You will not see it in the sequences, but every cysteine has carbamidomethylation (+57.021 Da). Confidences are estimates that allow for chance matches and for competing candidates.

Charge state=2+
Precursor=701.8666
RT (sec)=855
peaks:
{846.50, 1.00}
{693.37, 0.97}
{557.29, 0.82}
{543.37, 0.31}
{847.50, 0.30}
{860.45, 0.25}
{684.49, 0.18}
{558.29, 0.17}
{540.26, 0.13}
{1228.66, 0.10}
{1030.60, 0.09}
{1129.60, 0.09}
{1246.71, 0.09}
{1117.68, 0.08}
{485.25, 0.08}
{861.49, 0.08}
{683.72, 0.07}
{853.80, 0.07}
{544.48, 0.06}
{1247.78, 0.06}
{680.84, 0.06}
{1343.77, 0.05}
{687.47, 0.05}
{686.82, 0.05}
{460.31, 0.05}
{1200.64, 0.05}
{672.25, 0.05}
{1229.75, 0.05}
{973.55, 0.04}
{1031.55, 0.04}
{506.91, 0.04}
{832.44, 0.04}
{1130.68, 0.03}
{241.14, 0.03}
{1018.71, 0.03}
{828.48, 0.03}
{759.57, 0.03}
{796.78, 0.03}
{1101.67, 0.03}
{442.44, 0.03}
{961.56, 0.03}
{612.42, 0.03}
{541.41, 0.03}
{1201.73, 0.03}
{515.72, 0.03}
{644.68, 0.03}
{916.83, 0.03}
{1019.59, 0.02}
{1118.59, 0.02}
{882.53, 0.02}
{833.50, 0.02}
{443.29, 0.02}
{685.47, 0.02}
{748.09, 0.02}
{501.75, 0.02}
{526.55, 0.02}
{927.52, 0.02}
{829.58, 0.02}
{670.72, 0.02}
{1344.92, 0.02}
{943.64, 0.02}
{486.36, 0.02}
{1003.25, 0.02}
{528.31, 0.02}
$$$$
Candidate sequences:
- REVGDSSELGVVR: near certain, 99%
Calculated mass: 1401.7212 Da; Precursor error: -1.8 ppm; Explained intensity: 63%; Cleavages seen: 10 of 12; Organism: Trypanosoma brucei
Peak labels:
* 543.37 = y5
* 759.57 = y7
* 846.50 = y8
* 961.56 = y9
* 1117.68 = y11
* 1246.71 = y12
* 557.29 = b5
* 860.45 = b8
* 973.55 = b9
* 1030.60 = b10
* 1129.60 = b11
* 1228.66 = b12
* 828.48 = y8-H2O
* 540.26 = b5-NH3
* 832.44 = a8
* 1200.64 = a12
* 541.41 = b5-NH3 isotope
* 544.48 = y5 isotope
* 558.29 = b5 isotope
* 847.50 = y8 isotope
* 861.49 = b8 isotope
* 1031.55 = b10 isotope
* 1118.59 = y11 isotope
* 1130.68 = b11 isotope
* 1229.75 = b12 isotope
* 1247.78 = y12 isotope

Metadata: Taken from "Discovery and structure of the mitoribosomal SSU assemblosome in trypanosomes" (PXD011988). Biological source: Trypanosoma brucei brucei TREU927. Reduction (TCEP), alkylation (iodoacetamide), Lys-C and trypsin digestion, Sep-Pak tC18 cleanup; LC-MS/MS on LTQ Orbitrap Elite, 120,000 resolution MS1, ion trap fragmentation. Conditions of this sample: strain: TREU927; material: affinity-purified mitoribosomal small subunit assembly intermediate. Proteins were digested with trypsin. MS instrument: LTQ Orbitrap Elite. MS2 resolution: low (0.5 m/z tolerance).